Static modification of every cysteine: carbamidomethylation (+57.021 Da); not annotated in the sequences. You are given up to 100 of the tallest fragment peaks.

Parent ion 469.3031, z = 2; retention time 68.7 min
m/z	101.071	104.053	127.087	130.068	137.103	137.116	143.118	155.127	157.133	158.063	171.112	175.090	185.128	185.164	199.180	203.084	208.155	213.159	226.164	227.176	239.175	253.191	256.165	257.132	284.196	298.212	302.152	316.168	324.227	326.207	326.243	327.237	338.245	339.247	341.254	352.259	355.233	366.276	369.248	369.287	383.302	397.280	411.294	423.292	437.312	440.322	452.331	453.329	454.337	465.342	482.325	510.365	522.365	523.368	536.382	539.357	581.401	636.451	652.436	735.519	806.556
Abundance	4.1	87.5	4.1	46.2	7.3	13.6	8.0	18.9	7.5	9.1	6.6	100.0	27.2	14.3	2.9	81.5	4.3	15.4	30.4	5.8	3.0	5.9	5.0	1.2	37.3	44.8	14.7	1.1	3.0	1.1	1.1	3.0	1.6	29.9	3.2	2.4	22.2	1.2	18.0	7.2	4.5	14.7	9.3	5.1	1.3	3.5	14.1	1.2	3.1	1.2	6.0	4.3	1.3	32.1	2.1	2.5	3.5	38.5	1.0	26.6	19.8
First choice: MAVLALLAK(+8)
Confidence: 99%
Mods: a heavy SILAC label on K9
Elemental formula: C37[13C]6H80N8[15N]2O10S
Theoretical neutral mass: 936.5922 Da
Precursor error: -0.5 ppm
Explained intensity: 83%
Backbone bonds with an ion: 8 of 8
Source protein: DNA-dependent protein kinase catalytic subunit (PRKDC, P78527)
Measured neutral mass: 936.592 Da
Stretches of unproven order: none
Peak assignments: a2 175.09, imm M 104.05, b2 203.08, int(LAL) 298.21, y6 636.45, int(AVL) 284.20, y5 523.37, y2 226.16, y3 339.25, int(LA) 185.13, y7 735.52, int(AVLA) 355.23, y8 806.56, y1 155.13, int(ALLA) 369.25, int(VL) 213.16, b3 302.15, int(VLAL) 397.28, int(VL-CO) 185.16, y4 452.33, y1-H2O 137.12, int(LALL) 411.29, int(AV-CO) 143.12, int(LA-CO) 157.13, int(AV) 171.11, int(LL) 227.18, y2-H2O 208.16, int(LL-CO) 199.18

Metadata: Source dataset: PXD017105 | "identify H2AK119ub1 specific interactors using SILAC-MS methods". The sample material stems from Homo sapiens. Recorded for this sample: strain: HEK293T; material: nuclear extract pull-down; extract: mononucleosome pull-down, in-gel digest; bait: H2AK119ub1 mononucleosome and unmodified H2A mononucleosome mixed. Enzyme: trypsin. Measured on Q Exactive (HCD).